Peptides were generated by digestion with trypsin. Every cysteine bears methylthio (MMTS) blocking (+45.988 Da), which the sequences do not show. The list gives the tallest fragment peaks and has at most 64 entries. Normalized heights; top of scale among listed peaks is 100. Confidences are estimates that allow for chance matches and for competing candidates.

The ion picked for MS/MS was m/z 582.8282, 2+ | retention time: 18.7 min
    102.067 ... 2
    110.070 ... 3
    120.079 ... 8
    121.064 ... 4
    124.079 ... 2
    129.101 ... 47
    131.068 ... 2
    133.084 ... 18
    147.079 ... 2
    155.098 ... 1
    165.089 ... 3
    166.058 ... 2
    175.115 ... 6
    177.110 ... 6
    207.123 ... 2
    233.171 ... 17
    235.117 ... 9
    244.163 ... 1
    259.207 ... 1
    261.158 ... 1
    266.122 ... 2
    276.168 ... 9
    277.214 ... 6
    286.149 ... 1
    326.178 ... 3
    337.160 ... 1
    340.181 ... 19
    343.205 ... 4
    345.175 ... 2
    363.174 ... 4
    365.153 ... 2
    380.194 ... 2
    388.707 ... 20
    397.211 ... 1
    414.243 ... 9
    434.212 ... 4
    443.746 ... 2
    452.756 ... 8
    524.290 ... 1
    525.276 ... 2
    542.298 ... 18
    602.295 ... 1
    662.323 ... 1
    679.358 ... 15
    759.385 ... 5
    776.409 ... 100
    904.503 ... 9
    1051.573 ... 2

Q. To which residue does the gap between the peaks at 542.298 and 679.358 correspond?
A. Observed 137.060, residue mass 137.059, matched to histidine (H).

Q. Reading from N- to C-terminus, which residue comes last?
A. Arginine (R)

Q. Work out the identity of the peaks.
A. 175.115 = y1 | 343.205 = y3 | 414.243 = y4 | 542.298 = y5 | 679.358 = y6 | 340.181 = y6++ | 776.409 = y7 | 388.707 = y7++ | 904.503 = y8 | 452.756 = y8++ | 1051.573 = y9 | 261.158 = b2 | 326.178 = y3-NH3 | 397.211 = y4-NH3 | 525.276 = y5-NH3 | 662.323 = y6-NH3 | 759.385 = y7-NH3 | 380.194 = y7-NH3++ | 207.123 = internal PH-CO | 235.117 = internal PH | 266.122 = internal HQ | 276.168 = internal FK | 337.160 = internal HQA | 363.174 = internal PHQ | 434.212 = internal PHQA | 602.295 = internal PHQAPA | 110.070 = Imm-H | 120.079 = Imm-F

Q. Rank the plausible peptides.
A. LFKPHQAPAR (prob. 99%)